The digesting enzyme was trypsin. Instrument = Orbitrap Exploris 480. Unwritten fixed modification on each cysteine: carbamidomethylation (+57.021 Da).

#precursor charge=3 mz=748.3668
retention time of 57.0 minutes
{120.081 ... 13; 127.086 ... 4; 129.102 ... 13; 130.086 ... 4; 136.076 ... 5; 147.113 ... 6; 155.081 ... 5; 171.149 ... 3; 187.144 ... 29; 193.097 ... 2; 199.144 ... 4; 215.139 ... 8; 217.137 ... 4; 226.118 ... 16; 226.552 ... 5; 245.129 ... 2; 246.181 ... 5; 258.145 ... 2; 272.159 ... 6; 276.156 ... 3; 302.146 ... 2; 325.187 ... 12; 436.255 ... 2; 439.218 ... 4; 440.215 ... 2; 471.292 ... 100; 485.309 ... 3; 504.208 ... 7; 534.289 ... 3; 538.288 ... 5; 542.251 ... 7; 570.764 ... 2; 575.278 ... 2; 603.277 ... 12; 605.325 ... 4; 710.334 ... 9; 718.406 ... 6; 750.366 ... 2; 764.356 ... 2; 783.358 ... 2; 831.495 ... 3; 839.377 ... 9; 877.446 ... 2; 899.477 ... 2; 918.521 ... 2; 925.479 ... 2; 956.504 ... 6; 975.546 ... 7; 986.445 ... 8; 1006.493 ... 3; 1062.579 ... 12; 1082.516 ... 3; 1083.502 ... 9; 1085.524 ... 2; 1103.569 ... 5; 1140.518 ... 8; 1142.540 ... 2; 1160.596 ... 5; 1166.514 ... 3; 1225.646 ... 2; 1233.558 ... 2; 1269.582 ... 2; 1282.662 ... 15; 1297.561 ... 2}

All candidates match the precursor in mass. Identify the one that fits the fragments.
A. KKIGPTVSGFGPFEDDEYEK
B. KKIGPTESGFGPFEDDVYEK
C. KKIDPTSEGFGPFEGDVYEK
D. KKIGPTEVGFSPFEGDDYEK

Answer C: KKIDPTSEGFGPFEGDVYEK.

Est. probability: 99%
Annotated peaks: immonium F 120.081, b2(2+) 129.102, y1-17 130.086, immonium Y 136.076, y1 147.113, y2-18 258.145, y2 276.156, y3 439.218, b4 485.309, y4 538.288, y9(2+) 542.251, y10(2+) 570.764, y6 710.334, y7 839.377, b8 899.477, b9 956.504, y8 986.445, y9 1083.502, b10 1103.569, y10 1140.518, b11 1160.596, y11-18 1269.582
Looks chimeric with: TIGYSGSILATQSAK [z=2] - b2 215.139, b3 272.159, y5 534.289, y6 605.325, y7 718.406, y8 831.495, y9 918.521, y10 975.546, y11 1062.579, y12 1225.646, y13 1282.662